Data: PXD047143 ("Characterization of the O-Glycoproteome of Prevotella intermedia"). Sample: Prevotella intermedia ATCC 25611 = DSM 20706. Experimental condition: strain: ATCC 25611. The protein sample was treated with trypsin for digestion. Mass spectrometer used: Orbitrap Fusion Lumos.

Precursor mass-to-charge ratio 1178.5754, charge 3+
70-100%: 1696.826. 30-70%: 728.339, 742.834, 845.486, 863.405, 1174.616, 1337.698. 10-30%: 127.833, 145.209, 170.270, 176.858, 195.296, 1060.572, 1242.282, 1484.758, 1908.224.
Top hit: LMGMGIFC[Carbamidomethyl]HELGHALGLPDFYNTNPYVTLPR (low, 60%)
Identified fragments:
- y7, 845.486
- y9, 1060.572
- y10, 1174.616
- y11, 1337.698
- y12, 1484.758
- y14, 1696.826